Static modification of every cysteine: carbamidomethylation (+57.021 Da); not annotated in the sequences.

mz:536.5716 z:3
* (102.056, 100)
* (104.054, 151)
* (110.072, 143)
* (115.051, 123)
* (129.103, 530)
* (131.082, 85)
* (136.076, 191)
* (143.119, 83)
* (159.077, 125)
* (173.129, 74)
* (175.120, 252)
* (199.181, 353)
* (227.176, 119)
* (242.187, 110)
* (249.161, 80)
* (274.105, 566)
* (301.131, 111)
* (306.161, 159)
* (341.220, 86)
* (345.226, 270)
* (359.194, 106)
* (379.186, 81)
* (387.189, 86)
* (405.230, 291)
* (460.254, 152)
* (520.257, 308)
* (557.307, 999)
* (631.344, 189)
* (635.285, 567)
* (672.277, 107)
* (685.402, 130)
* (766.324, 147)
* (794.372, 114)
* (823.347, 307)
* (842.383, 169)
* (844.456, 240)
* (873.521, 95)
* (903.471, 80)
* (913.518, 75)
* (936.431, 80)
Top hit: GGEYHQLGMDDVMR, very strong, 99%
Elemental formula: C66H102N20O23S2 | Mass error: +3.8 ppm | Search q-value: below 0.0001 | Protein: Probable cytochrome P450 12c1, mitochondrial (Cyp12c1, Q9VVR9) | Residues: 59-72 | Neutral mass: 1606.693 Da | Residues the ladder does not order: E3-Q6
What each peak is:
m/z 102.06: imm. E
m/z 104.05: imm. M
m/z 110.07: imm. H
m/z 115.05: b2
m/z 136.08: imm. Y
m/z 175.12: y1
m/z 306.16: y2
m/z 405.23: y3
m/z 520.26: y4
m/z 635.29: y5
m/z 672.28: b6
m/z 766.32: y6
m/z 823.35: y7
m/z 842.38: b8
m/z 936.43: y8

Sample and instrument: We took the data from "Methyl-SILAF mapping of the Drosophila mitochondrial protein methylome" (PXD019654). The sample under study is from Drosophila melanogaster. The proteins were cleaved with trypsin. Fragmented by HCD.